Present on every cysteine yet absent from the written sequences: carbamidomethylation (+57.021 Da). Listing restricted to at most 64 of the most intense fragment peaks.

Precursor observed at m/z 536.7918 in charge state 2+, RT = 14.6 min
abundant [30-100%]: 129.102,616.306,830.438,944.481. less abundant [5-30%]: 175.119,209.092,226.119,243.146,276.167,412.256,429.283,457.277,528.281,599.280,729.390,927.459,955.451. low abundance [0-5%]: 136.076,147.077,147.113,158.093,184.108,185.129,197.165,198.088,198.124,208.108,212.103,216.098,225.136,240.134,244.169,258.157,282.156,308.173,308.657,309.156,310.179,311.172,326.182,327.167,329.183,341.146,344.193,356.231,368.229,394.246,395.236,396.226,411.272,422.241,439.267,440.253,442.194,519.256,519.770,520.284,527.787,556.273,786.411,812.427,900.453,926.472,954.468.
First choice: KNTIPNETR
Match probability: 0.99
PTMs: none | Calculated monoisotopic mass: 1071.5673 Da | Matched intensity: 72% | Bonds covered: 7 of 8 | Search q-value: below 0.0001 | From protein: Serine hydroxymethyltransferase (glyA, H9UAC1) | Protein's organism: Fervidobacterium pennivorans | Neutral mass: 1071.569 Da
Interpreted peaks:
y5	616.306
y8	944.481
y7	830.438
y2	276.167
y6	729.390
y1	175.119
b2	243.146
b2-17	226.119
y5-17	599.280
parent-17^2	528.281
a4	429.283
y8-17	927.459
b4	457.277
b3-17	327.167
b3	344.193
internal NT	216.098
y8-18	926.472
y4	519.256
parent-18^2	527.787
internal PNE	341.146
b4-18	439.267
y7-18	812.427
internal NTI-18	311.172
b4-17	440.253
b3-18	326.182
internal PN	212.103
y5^2	308.657
internal NTI	329.183
y1-17	158.093
internal NT-18	198.088
y2-18	258.157
internal PNET	442.194
b2-18	225.136
internal PN-28	184.108

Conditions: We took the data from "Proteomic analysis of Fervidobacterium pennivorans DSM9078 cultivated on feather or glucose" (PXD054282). The sample is from Fervidobacterium pennivorans DSM 9078. Sample details: strain: DSM 9078; genome: CP003260. The peptides come from proteins digested with trypsin. Source instrument: Orbitrap Exploris 480.